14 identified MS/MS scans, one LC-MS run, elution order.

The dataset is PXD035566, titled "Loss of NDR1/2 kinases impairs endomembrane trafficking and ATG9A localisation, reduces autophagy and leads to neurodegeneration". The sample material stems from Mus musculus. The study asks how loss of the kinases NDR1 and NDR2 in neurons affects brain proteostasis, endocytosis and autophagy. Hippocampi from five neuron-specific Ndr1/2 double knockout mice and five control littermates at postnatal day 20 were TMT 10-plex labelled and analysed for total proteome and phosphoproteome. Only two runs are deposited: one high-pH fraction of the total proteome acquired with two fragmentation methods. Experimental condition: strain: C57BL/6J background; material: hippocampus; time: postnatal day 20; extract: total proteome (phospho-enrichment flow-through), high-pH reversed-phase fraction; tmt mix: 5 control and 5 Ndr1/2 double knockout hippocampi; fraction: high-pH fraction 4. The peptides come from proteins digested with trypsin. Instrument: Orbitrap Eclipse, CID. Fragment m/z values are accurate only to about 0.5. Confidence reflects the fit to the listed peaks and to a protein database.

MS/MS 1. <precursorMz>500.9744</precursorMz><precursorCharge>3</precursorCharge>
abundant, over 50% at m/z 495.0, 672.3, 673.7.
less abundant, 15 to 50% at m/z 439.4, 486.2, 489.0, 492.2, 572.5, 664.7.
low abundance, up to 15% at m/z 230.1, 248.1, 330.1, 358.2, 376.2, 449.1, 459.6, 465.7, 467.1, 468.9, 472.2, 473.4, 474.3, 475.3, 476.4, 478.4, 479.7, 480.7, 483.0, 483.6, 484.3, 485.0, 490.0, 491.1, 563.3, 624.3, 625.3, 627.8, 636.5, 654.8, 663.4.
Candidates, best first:
* [+229.1629]-QHEGSK[+229.1629]K[+229.1629] [0.90]
Fragment ions: 358.2 -> b1, 439.4 -> y4++, 572.5 -> y6++, 624.3 -> b3, 625.3 -> b3 M+1

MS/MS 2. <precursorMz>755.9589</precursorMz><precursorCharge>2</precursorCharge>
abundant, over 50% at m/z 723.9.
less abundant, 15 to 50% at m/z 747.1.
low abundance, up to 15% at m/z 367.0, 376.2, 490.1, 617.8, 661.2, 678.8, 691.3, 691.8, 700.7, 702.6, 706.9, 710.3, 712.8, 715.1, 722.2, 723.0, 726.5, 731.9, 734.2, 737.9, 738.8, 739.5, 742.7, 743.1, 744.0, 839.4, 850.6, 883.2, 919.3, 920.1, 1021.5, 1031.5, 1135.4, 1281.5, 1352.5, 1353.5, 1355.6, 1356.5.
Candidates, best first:
* [+229.1629]-HLAAVEERK[+229.1629] [0.90]
Fragment ions: 376.2 -> y1, 661.2 -> y3, 747.1 -> precursor-H2O++, 850.6 -> b6

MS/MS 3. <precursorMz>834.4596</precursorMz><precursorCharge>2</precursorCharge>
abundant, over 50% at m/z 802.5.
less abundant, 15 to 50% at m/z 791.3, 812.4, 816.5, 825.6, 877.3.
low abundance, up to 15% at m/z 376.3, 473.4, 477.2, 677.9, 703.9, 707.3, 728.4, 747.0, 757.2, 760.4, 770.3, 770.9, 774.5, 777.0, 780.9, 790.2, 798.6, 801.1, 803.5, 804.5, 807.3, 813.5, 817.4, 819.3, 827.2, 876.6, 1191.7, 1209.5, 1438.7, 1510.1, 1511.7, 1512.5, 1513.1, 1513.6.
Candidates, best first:
* [+229.1629]-ARGTFDNAETK[+229.1629] [0.90]
Fragment ions: 376.3 -> y1, 477.2 -> y2, 791.3 -> y5, 825.6 -> precursor-H2O++, 877.3 -> b6, 1191.7 -> b9

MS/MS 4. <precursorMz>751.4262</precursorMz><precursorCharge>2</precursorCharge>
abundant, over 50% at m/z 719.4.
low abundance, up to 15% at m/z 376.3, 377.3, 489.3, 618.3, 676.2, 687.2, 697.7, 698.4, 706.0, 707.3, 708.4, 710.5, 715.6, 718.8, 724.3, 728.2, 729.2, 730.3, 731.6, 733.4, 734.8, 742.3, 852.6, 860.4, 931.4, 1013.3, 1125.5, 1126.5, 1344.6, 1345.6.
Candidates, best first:
* [+229.1629]-M[+15.9949]GHALEEIK[+229.1629] [0.90]
Fragment ions: 376.3 -> y1, 489.3 -> y2, 618.3 -> y3, 730.3 -> y4-NH3, 742.3 -> precursor-H2O++, 1126.5 -> b8

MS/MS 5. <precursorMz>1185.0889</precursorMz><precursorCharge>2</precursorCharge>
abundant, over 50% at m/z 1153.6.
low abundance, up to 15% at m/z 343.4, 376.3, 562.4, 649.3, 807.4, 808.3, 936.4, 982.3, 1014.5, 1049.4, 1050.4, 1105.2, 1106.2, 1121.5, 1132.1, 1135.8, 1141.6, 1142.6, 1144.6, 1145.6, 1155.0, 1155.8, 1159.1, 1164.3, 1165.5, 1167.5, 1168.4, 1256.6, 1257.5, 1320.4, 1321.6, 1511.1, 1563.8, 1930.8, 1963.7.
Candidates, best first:
* [+229.1629]-LPM[+15.9949]GSQC[+57.0215]SVDLESASGEK[+229.1629] [0.90]
Fragment ions: 649.3 -> y4, 807.4 -> y6, 808.3 -> y6 M+1, 936.4 -> y7, 1049.4 -> y8, 1164.3 -> y9, 1165.5 -> y9 M+1, 1320.4 -> b10

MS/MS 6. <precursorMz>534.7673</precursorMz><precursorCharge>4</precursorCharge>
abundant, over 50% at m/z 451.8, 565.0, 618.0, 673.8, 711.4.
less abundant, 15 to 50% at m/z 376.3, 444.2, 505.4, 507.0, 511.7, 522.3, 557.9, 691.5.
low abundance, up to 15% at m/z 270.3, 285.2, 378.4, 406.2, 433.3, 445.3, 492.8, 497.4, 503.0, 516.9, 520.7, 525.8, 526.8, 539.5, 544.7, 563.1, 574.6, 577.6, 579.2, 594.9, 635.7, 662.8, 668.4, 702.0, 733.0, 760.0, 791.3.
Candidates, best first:
* [+229.1629]-VDFRC[+57.0215]DPDFHLVGSSR [0.90]
Fragment ions: 378.4 -> y7++, 406.2 -> y4, 444.2 -> b2, 445.3 -> b2 M+1, 451.8 -> y8++, 505.4 -> y5, 507.0 -> b10+++, 511.7 -> b6++, 557.9 -> y10++, 565.0 -> y14+++, 618.0 -> b8++, 691.5 -> b9++, 760.0 -> b10++

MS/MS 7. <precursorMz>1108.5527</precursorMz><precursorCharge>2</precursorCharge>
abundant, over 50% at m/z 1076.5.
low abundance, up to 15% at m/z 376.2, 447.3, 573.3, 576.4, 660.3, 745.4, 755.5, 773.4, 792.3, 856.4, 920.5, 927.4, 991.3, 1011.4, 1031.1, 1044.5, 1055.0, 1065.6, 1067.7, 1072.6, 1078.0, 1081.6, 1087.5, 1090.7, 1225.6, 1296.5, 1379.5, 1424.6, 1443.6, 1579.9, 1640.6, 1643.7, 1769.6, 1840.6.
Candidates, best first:
* [+229.1629]-TLESIM[+15.9949]AC[+57.0215]C[+57.0215]LSEEAK[+229.1629] [0.99]
Fragment ions: 376.2 -> y1, 447.3 -> y2, 573.3 -> b3, 576.4 -> y3, 660.3 -> b4, 773.4 -> b5, 792.3 -> y5, 920.5 -> b6, 1065.6 -> y7, 1225.6 -> y8, 1296.5 -> y9, 1424.6 -> b10, 1443.6 -> y10, 1640.6 -> b12, 1643.7 -> y12

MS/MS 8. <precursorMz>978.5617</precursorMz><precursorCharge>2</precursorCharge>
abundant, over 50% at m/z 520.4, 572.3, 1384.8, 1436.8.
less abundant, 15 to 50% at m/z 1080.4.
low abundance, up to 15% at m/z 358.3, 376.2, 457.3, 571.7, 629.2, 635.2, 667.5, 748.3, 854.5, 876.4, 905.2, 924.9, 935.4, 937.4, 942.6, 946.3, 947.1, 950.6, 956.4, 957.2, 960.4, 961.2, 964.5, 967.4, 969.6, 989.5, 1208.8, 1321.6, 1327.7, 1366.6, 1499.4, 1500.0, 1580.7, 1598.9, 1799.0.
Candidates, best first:
* [+229.1629]-QVDGPQLLQLDGSK[+229.1629] [0.99]
Fragment ions: 358.3 -> b1 or y1-H2O, 376.2 -> y1, 457.3 -> b2, 520.4 -> y3, 572.3 -> b3, 629.2 -> b4, 635.2 -> y4, 748.3 -> y5, 854.5 -> b6, 876.4 -> y6, 950.6 -> b7-NH3, 967.4 -> b7, 969.6 -> precursor-H2O++, 989.5 -> y7, 1080.4 -> b8, 1208.8 -> b9, 1321.6 -> b10, 1327.7 -> y10, 1366.6 -> y11-H2O, 1384.8 -> y11, 1436.8 -> b11, 1500.0 -> y12, 1598.9 -> y13

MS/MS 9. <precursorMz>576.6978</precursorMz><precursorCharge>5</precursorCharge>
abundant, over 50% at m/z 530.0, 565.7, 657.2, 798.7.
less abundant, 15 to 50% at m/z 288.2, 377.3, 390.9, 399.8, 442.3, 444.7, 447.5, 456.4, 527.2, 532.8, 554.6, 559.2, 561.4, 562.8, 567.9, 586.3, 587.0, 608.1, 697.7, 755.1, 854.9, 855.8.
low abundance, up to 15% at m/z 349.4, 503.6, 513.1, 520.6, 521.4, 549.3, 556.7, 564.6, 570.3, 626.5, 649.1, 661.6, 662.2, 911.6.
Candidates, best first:
* [+229.1629]-HSENTLFIISDAANLHEFHADLR [0.99]
Fragment ions: 349.4 -> b4++, 444.7 -> y7++, 513.1 -> y8++, 530.0 -> b7++, 532.8 -> y14+++, 626.5 -> y10++, 657.2 -> y17+++, 662.2 -> y11++, 697.7 -> b4 or y12++, 755.1 -> y13++, 798.7 -> b5 or y14++, 911.6 -> b6 or y16++

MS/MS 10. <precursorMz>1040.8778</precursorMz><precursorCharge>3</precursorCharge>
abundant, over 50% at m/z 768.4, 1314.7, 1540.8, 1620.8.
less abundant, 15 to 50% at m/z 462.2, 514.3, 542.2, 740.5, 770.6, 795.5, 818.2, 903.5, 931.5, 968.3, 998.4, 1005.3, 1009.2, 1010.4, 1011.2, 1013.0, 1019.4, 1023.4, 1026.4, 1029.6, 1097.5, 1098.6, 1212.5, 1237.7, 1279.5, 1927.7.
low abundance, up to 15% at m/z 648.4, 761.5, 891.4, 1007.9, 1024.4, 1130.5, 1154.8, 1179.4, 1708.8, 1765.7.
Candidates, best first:
* [+229.1629]-TSESLALIGVDHSLQQDGSSAFGSQK[+229.1629] [0.90]
Fragment ions: 648.4 -> y4, 761.5 -> b13-H2O++, 768.4 -> y20+++, 770.6 -> b13++, 795.5 -> y5, 818.2 -> b14-H2O++ or b6, 891.4 -> b15++, 903.5 -> y15++ or a7, 931.5 -> b7, 1013.0 -> b17++, 1026.4 -> b8-H2O, 1097.5 -> y9, 1098.6 -> y9 M+1, 1154.8 -> b21-H2O++, 1212.5 -> y10

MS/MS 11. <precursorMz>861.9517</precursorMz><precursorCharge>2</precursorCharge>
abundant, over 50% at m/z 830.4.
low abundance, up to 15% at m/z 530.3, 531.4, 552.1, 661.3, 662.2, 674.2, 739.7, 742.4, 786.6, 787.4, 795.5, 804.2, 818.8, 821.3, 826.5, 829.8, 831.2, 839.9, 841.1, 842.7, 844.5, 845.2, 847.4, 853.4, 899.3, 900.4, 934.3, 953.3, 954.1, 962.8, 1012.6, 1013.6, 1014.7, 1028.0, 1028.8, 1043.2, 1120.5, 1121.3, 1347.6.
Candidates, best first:
* [+229.1629]-M[+15.9949]LLSVMEGELEAR [0.90]
Fragment ions: -

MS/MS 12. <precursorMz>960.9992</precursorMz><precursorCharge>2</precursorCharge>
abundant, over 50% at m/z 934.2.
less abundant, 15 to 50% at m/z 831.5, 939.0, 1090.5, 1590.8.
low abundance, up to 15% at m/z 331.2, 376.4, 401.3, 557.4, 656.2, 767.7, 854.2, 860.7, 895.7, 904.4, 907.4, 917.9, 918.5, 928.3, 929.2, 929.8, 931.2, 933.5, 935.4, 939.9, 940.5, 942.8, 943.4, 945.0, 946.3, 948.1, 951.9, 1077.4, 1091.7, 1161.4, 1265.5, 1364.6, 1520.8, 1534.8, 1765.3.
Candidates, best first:
* [+229.1629]-TPEVSTMDAMLDLIR [0.99]
Fragment ions: 331.2 -> b1, 401.3 -> y3, 557.4 -> b3, 656.2 -> b4, 831.5 -> y7, 951.9 -> precursor-H2O++, 1077.4 -> y9, 1090.5 -> b8, 1265.5 -> y11, 1364.6 -> y12, 1520.8 -> b12, 1590.8 -> y14

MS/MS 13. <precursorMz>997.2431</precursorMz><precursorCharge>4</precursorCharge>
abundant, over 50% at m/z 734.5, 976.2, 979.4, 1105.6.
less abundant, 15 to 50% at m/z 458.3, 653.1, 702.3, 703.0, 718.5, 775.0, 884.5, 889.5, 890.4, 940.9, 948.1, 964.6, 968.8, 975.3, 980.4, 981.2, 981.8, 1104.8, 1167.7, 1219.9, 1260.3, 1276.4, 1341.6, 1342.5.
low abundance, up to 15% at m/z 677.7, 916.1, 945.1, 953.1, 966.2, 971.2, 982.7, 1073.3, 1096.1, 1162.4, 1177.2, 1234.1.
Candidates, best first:
* [+229.1629]-IDPLTLDGLHMLNDPDMVLADPATEDTFRM[+15.9949]DRL [0.85]
Fragment ions: 458.3 -> b2, 653.1 -> b10++, 718.5 -> b11++, 734.5 -> y12++, 775.0 -> b12++, 889.5 -> b14++, 1073.3 -> y28+++, 1096.1 -> y19-H2O++, 1104.8 -> y19++, 1162.4 -> y20++, 1167.7 -> b9, 1177.2 -> y31+++, 1219.9 -> y21++, 1260.3 -> b21++, 1276.4 -> y22++, 1341.6 -> y23++

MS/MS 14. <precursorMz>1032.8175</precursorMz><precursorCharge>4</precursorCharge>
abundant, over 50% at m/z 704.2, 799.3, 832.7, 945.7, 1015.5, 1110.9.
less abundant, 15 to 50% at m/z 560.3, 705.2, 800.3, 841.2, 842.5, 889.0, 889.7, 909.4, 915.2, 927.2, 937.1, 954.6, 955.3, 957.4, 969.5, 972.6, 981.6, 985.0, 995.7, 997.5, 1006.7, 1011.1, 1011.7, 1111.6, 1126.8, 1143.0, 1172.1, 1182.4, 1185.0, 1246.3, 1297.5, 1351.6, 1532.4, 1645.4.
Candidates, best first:
* [+229.1629]-DILIDPIRVVQGDIGEANEDVTQIVEILHSGPSK[+229.1629] [0.90]
Fragment ions: 560.3 -> y3, 704.2 -> y5, 705.2 -> y5 M+1, 799.3 -> b5, 800.3 -> b5 M+1, 832.7 -> b13++, 841.2 -> y6, 889.0 -> b14++, 954.6 -> y7, 1110.9 -> y29+++, 1246.3 -> b21++, 1351.6 -> b23-H2O++